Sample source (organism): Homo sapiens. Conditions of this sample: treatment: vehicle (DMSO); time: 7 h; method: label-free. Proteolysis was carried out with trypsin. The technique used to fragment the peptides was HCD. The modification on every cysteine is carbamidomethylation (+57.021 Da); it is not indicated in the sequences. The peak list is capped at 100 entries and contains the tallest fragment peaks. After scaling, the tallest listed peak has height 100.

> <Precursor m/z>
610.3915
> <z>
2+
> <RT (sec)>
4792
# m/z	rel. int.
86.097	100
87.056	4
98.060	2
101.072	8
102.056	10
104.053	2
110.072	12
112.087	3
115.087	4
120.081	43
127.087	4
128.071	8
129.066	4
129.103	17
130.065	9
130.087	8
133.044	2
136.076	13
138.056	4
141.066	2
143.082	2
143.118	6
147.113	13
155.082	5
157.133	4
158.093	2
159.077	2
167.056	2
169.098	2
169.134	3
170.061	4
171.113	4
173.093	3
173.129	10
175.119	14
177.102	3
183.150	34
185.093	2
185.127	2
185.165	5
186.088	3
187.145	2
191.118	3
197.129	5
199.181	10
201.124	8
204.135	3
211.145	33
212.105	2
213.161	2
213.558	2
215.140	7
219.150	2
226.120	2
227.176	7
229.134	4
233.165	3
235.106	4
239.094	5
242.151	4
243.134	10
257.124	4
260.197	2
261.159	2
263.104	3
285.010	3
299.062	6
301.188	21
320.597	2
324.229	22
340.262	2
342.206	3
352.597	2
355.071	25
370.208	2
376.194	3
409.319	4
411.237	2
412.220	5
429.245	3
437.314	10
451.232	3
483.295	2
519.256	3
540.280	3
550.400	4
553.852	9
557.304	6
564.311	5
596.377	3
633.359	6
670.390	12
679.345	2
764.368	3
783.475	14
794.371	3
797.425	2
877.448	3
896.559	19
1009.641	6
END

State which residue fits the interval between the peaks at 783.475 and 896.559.
Between the peaks lies a gap of 113.084, matching leucine or isoleucine (L/I), for which the residue mass is 113.084.

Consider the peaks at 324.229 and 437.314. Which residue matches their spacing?
Observed difference: 113.085. Matching residue: leucine or isoleucine (L/I). Residue mass: 113.084.

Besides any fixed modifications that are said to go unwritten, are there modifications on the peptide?
No, none to report.

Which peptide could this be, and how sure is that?
  IPILLIQQPGK (confidence 0.99)

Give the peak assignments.
- 86.097: imm. L/I
- 101.072: imm. Q
- 127.087: internal-PG-CO
- 129.103: y1-H2O
- 130.087: y1-NH3
- 147.113: y1
- 155.082: internal-PG
- 183.150: a2
- 199.181: internal-IL-CO
- 204.135: y2
- 211.145: b2
- 226.120: internal-QP
- 227.176: internal-IL
- 242.151: internal-IQ
- 257.124: internal-QQ
- 301.188: y3
- 324.229: b3
- 340.262: internal-ILL
- 370.208: internal-IQQ
- 409.319: a4
- 411.237: y4-H2O
- 412.220: y4-NH3
- 429.245: y4
- 437.314: b4
- 483.295: internal-LIQQ
- 540.280: y5-NH3
- 550.400: b5
- 553.852: y10 2+
- 557.304: y5
- 670.390: y6
- 783.475: y7
- 896.559: y8
- 1009.641: y9

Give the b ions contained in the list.
b2, b3, b4 and b5.

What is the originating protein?
Ribonucleases P/MRP protein subunit POP1 (POP1, Q99575), residues 595 to 605.

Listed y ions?
y1, y2, y3, y4, y5, y6, y7, y8, y9 and y10.